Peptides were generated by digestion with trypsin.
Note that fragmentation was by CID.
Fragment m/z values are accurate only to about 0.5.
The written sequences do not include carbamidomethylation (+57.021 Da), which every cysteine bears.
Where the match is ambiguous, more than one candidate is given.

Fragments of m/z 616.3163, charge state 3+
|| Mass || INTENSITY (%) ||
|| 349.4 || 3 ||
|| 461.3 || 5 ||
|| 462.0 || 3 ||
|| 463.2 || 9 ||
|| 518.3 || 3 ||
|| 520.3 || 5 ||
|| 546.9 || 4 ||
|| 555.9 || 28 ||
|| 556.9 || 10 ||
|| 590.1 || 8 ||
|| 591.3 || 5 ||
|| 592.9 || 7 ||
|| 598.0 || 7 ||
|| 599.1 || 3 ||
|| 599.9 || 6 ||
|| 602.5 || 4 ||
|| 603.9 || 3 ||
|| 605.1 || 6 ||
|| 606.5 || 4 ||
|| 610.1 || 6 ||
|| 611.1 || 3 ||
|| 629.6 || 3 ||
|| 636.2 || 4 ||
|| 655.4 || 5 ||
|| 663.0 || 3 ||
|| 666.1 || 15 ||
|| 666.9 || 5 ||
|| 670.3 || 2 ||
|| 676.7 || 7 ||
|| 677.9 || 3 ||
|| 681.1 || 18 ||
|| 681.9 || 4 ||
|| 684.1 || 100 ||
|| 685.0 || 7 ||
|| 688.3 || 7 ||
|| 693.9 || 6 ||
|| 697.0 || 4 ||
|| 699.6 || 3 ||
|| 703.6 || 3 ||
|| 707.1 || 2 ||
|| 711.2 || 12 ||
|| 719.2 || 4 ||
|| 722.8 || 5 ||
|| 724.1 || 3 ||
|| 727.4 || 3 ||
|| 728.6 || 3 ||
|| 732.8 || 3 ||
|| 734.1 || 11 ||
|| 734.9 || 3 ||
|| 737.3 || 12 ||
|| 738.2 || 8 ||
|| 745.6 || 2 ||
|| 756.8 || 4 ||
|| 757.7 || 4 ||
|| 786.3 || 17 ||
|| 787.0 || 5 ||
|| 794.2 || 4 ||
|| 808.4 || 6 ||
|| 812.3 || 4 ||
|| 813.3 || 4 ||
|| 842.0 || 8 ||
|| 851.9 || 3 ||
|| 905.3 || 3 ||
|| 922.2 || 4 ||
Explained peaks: y4 461.3 | y5 590.1 | y6 737.3 | y7 808.4 | b7 812.3 | b8²⁺ 463.2 | b10²⁺ 555.9 | b15-H2O²⁺ 842.0
Match: HEAFLVDLNAFENSIK (prob. 0.99)
PTMs: none; Monoisotopic mass: 1845.9261 Da; Precursor neutral mass: 1845.927 Da